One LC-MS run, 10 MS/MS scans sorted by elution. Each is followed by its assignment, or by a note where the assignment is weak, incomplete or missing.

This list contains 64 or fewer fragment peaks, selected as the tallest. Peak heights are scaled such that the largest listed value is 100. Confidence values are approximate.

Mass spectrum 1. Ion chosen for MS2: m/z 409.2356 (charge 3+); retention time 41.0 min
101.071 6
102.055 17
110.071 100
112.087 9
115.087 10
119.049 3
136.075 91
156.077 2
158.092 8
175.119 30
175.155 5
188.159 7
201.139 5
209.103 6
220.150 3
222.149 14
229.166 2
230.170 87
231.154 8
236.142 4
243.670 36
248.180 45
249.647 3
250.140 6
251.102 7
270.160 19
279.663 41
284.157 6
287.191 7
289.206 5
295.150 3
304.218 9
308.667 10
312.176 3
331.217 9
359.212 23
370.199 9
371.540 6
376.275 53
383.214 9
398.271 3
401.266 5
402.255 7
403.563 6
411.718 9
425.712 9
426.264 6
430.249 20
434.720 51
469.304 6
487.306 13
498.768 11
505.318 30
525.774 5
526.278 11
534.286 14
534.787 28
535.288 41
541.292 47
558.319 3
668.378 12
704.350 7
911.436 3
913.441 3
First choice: none found

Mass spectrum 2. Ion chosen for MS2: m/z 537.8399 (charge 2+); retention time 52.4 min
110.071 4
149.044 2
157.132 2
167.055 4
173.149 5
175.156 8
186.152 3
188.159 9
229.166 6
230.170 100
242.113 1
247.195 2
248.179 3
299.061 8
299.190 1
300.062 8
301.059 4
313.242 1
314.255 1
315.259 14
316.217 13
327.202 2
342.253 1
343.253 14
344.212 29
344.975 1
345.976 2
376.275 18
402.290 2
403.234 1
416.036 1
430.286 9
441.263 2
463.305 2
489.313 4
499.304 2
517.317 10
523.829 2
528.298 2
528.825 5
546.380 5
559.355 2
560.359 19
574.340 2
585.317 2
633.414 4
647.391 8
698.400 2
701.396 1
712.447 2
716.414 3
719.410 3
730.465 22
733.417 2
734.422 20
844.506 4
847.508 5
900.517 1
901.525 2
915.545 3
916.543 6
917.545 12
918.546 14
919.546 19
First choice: (+229.16)-GGPSVAK(+229.16) at M+1
Conf.: fairly confident, 85%
Lower-ranked matches: anything else, doubtful, 15%
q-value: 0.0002
Ions assigned: 230.170 whole tag | 344.212 b2 | 730.465 y5 | 376.275 y1 | 316.217 a2 | 430.286 y2-NH3 | 546.380 y3 | 528.825 precursor-NH3++ | 633.414 y4 | 698.400 b6 | 528.298 b4 | 441.263 b3 | 712.447 y5-H2O | 242.113 int GPS

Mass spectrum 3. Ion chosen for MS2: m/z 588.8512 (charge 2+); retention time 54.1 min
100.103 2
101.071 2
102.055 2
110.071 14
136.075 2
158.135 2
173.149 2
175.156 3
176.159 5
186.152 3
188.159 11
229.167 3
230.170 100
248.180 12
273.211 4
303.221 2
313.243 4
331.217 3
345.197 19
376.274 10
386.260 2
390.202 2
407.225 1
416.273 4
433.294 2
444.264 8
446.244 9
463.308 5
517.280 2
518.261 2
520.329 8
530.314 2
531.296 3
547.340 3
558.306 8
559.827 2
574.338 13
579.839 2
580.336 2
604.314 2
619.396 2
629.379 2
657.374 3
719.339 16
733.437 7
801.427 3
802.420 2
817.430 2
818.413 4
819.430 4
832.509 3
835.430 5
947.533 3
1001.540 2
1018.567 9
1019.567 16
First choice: (+229.16)-AQ(+0.98)QVGSK(+229.16)
Conf.: doubtful, 30%
Lower-ranked matches: (+229.16)-AQQ(+0.98)VGSK(+229.16), doubtful, 25%; (+229.16)-DTAGLGGK(+229.16), doubtful, 10%; anything else, doubtful, 35%
Ions assigned for the first candidate: 230.170 whole tag | 376.274 y1 | 520.329 y3 | 558.306 b3 | 463.308 y2 | 273.211 a1 | 657.374 b4 | 801.427 b6 | 580.336 precursor-NH3++ | 629.379 a4 | 530.314 a3 | 101.071 imm Q | 619.396 y4

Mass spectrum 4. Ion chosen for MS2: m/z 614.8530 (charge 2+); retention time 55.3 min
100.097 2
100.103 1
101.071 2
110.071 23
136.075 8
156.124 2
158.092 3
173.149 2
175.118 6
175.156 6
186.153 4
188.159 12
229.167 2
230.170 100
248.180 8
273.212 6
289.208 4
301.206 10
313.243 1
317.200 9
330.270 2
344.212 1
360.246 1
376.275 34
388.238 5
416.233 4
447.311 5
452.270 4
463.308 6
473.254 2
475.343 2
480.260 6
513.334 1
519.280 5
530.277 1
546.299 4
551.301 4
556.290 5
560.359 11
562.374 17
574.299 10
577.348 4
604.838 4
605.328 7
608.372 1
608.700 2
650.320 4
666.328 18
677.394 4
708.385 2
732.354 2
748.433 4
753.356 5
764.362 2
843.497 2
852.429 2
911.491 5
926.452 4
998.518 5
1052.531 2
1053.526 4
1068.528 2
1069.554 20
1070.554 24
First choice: no reliable match

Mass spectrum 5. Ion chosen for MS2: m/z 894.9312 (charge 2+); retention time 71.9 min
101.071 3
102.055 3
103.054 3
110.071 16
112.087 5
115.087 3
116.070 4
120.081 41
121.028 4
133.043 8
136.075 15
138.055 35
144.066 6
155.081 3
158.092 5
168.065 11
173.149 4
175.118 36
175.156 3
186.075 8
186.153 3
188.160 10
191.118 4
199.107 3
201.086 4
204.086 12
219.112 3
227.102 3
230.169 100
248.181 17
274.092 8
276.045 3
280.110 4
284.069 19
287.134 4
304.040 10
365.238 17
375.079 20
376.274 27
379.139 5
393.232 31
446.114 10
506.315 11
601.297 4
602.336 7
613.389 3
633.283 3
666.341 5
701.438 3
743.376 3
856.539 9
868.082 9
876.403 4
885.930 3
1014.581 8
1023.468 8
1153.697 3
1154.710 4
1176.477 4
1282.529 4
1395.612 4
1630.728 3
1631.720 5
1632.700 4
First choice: (+229.16)-YIC(+57.02)NDQFNSLER at M+1
Conf.: leaning, 65%
Lower-ranked matches: anything else, doubtful, 35%
Ions assigned: 230.169 whole tag | 120.081 imm F | 175.118 y1 | 393.232 b1 | 365.238 a1 | 136.075 imm Y | 506.315 b2 | 1023.468 b6 | 133.043 imm C(cam) | 112.087 imm R-NH3 | 666.341 b3 | 158.092 y1-NH3 | 1282.529 y10 | 601.297 y5-NH3 | 1395.612 y11 | 876.403 y7-NH3 | 287.134 y2-NH3 | 102.055 imm E | 885.930 precursor-NH3++ | 101.071 imm Q

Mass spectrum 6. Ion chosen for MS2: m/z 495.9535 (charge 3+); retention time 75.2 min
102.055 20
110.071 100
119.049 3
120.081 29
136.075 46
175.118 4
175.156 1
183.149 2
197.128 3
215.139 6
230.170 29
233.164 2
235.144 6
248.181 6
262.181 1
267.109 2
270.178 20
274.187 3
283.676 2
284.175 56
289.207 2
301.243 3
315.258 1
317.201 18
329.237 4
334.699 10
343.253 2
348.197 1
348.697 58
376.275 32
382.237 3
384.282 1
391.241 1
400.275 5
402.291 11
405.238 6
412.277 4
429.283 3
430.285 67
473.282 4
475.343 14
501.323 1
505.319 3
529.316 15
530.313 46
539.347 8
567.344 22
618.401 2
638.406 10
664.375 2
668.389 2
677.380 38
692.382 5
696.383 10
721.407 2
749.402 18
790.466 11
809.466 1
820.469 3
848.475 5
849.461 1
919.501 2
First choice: (+229.16)-SLHELFGD(-18.01)K(+229.16)
Conf.: fairly confident, 90%
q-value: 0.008
Ions assigned: 110.071 imm H | 430.285 b2 | 348.697 b4++ | 284.175 b3++ | 530.313 y3 | 677.380 y4 | 376.275 y1 | 120.081 imm F | 230.170 whole tag | 567.344 b3 | 102.055 imm E | 317.201 b1 | 402.291 a2 | 790.466 y5 | 696.383 b4 | 539.347 a3 | 405.238 b5++ | 412.277 b2-H2O | 289.207 a1 | 267.109 int HE | 919.501 y6 | 668.389 a4 | 809.466 b5

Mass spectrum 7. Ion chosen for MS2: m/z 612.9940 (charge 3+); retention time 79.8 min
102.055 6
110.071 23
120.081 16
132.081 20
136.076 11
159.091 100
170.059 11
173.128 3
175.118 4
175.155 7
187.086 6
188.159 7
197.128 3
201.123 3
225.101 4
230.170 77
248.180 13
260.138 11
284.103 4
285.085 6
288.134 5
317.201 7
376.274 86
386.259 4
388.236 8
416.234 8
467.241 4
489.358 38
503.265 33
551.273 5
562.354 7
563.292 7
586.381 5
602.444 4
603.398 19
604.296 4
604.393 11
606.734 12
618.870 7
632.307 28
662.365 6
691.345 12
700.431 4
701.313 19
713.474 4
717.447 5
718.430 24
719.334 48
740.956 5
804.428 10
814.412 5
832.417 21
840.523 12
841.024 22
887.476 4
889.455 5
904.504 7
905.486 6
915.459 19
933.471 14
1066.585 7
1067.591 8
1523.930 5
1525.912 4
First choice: (+229.16)-SADESLTWN(+0.98)NLK(+229.16)
Conf.: leaning, 75%
Lower-ranked matches: (+229.16)-SADESLTWNN(+0.98)LK(+229.16), doubtful, 25%
Ions assigned for the first candidate: 159.091 imm W | 376.274 y1 | 230.170 whole tag | 719.334 b5 | 489.358 y2 | 503.265 b3 | 632.307 b4 | 718.430 y4 | 832.417 b6 | 603.398 y3 | 915.459 b7-H2O | 933.471 b7 | 691.345 a5 | 260.138 int TW-CO | 804.428 a6 | 388.236 b2 | 904.504 y5 | 317.201 b1 | 102.055 imm E | 814.412 b6-H2O | 586.381 y3-NH3 | 288.134 int TW | 887.476 y5-NH3 | 173.128 int SL-CO | 201.123 int SL

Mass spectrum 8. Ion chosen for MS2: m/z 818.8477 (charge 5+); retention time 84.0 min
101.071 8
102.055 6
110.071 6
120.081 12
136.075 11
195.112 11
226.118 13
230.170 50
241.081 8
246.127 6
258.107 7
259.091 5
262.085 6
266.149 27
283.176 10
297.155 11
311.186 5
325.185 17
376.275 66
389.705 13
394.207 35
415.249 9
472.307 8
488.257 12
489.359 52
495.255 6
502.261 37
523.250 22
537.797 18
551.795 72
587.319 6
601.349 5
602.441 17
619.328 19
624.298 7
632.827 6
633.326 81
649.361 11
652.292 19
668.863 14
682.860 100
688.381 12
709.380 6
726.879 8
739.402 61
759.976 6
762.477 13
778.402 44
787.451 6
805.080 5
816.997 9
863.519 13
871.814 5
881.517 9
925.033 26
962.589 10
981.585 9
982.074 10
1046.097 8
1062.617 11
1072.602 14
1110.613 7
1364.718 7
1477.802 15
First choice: (+229.16)-GQPHEPQVYVLPPTQEELSEN(-17.03)K(+229.16)VSVTC(+57.02)LIK(+229.16)
Conf.: tentative, 45%
Lower-ranked matches: (+229.16)-GQPHEPQVYVLPPTQ(-17.03)EELSENK(+229.16)VSVTC(+57.02)LIK(+229.16), doubtful, 25%; anything else, doubtful, 30%
Ions assigned for the first candidate: 682.860 b10++ | 633.326 b9++ | 551.795 b8++ | 376.275 y1 | 739.402 b11++ | 489.359 y2 | 230.170 whole tag | 778.402 b5 | 502.261 b7++ | 325.185 b4++ | 602.441 y3 | 1477.802 b11 | 389.705 b5++ | 226.118 int QP | 762.477 y4 | 863.519 y5 | 136.075 imm Y | 195.112 int PP | 649.361 b4 | 962.589 y6 | 415.249 b2 | 241.081 int EE-H2O | 101.071 imm Q | 258.107 int QE | 1364.718 b10 | 110.071 imm H | 262.085 int TC(+57.02) | 587.319 int PQVYV | 102.055 imm E | 259.091 int EE | 871.814 y19+++

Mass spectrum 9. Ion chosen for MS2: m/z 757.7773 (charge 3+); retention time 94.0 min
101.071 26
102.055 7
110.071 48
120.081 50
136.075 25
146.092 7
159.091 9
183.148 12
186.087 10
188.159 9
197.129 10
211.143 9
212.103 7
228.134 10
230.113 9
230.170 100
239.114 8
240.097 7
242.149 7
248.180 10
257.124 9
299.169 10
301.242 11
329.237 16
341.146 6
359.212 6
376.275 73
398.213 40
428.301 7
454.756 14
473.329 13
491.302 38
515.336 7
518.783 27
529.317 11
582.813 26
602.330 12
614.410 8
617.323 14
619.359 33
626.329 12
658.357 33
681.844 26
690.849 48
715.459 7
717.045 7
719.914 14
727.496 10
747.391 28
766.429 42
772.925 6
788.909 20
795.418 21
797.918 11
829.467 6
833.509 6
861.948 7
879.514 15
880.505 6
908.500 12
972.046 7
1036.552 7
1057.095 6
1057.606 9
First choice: (+229.16)-VVSVLPIVHQDWLTGK(+229.16) with a sodium ion in place of a proton (+21.982 Da); the site is not settled
Conf.: tentative, 40%
Lower-ranked matches: anything else, tentative, 60%
Ions assigned: 230.170 whole tag | 376.275 y1 | 110.071 imm H | 101.071 imm Q | 329.237 b1 | 719.914 b11++ | 301.242 a1 | 727.496 b5 | 159.091 imm W | 614.410 b4 | 972.046 y15++ | 428.301 b2 | 515.336 b3 | 833.509 y5 | 772.925 y11++ | 829.467 y12++

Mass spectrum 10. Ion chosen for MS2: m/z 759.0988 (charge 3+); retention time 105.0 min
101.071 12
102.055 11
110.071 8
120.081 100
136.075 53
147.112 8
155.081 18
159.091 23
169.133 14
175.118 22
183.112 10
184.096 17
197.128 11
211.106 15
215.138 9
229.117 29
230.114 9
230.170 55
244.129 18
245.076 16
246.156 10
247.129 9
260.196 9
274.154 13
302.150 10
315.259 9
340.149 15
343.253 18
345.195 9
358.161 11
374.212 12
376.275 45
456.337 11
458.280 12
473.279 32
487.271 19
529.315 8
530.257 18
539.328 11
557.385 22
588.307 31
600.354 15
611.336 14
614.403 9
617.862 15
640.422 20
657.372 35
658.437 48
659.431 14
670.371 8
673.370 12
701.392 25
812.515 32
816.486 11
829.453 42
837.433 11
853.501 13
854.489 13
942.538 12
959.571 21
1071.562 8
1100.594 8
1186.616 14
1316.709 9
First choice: (+229.16)-IISSTTTNANVILQIDNAR at M+2
Conf.: doubtful, 25%
Lower-ranked matches: (+229.16)-EVGVSITGGAVHEERFK(+229.16) at M+2, doubtful, 15%; anything else, tentative, 60%
Ions assigned for the first candidate: 230.170 whole tag | 829.453 y7 | 588.307 y5 | 175.118 y1 | 343.253 b1 | 942.538 y8 | 101.071 imm Q | 456.337 b2 | 246.156 y2 | 315.259 a1

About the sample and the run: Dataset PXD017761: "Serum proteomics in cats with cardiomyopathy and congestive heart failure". Sample: Felis catus. Proteins were digested with trypsin. Instrument of acquisition: Q Exactive.